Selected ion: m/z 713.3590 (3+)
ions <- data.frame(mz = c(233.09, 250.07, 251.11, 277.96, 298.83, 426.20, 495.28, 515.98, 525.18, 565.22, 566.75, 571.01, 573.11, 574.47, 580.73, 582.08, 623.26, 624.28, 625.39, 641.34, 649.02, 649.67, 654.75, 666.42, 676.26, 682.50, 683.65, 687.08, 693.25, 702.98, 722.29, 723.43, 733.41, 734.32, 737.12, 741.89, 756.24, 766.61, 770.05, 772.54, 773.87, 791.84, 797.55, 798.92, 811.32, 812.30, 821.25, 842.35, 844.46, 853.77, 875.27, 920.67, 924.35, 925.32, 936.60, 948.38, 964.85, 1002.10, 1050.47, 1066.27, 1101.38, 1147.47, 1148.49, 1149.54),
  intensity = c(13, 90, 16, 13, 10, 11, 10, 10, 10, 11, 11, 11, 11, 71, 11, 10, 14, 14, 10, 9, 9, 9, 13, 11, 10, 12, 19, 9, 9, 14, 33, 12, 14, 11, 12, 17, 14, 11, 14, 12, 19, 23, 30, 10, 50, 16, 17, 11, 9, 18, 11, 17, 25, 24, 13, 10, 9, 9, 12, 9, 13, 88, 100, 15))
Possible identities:
  TQDILSNEEALITQSGYQK | 90%
Mods: none
Molecular formula: C91H148N24O35
Calculated monoisotopic mass: 2137.0539 Da
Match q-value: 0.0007
Protein match: Transcription elongation factor GreA (greA, D6GRE1)
Location: 2-20
Species: Filifactor alocis
Precursor neutral mass: 2137.055 Da
Stretches of unproven order: T1-N7, T13-S15, G16-K19
Ions assigned:
811.32,y7
924.35,y8
812.30,y7 iso1
770.05,b14-H2O 2+
1101.38,b10
772.54,b7
565.22,y5-NH3
515.98,b9 2+
495.28,y4
641.34,b6-NH3

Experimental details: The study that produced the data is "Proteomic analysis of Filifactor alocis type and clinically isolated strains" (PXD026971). Biological source: Filifactor alocis. Sample conditions: material: cells; medium: fastidious anaerobe agar; time: 3 days; extract: tryptic digest (PreOmics iST). enzyme=trypsin. The mass spectrometer used was Orbitrap Fusion, with HCD as the fragmentation method. Fragment m/z values are accurate only to about 0.5.